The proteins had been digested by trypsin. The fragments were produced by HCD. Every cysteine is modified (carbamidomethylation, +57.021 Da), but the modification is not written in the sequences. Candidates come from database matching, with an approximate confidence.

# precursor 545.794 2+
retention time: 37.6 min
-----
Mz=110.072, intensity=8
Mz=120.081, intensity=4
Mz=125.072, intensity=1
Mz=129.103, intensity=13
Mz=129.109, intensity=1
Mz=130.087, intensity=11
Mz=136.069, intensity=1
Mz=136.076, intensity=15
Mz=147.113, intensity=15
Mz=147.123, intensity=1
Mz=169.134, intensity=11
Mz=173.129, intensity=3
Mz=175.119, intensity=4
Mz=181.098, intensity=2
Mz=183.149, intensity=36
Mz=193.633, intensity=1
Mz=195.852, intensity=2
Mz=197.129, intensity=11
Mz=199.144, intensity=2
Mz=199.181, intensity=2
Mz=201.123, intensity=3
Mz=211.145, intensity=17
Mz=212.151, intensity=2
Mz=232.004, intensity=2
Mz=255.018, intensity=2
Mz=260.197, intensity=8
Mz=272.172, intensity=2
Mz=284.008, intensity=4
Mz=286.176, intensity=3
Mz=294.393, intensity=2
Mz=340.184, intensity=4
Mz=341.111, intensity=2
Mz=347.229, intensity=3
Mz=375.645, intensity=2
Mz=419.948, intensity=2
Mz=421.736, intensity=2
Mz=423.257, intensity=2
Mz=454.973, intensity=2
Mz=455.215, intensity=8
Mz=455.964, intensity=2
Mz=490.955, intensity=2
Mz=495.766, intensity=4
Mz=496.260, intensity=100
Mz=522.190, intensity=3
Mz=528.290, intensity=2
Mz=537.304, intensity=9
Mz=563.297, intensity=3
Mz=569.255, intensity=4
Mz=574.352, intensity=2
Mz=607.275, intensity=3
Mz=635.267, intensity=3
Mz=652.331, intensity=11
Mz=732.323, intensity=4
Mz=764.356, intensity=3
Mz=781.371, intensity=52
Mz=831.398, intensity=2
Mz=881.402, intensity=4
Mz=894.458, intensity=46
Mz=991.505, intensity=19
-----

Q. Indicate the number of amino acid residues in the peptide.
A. 9 residues in total.

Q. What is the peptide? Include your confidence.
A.
- VPLEN[Deamidated]NYLK (confidence 95%)

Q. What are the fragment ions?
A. 147.113 is y1 +K, 260.197 is y2 +L, 423.257 is y3 +Y, 537.304 is y4 +N, 652.331 is y5 +N[Deamidated], 781.371 is y6 +E, 894.458 is y7 +L, 991.505 is y8 +P, 496.260 is y8(2+), 197.129 is b2 +VP, 129.103 is y1-H2O, 130.087 is y1-NH3, 169.134 is a2, 183.149 is internal PL-CO, 211.145 is internal PL, 340.184 is internal PLE, 455.215 is internal PLEN[Deamidated], 569.255 is internal PLEN[Deamidated]N, 732.323 is internal PLEN[Deamidated]NY, 136.076 is immonium Y

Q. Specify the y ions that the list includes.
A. y1, y2, y3, y4, y5, y6, y7 and y8.

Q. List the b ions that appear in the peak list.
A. b2.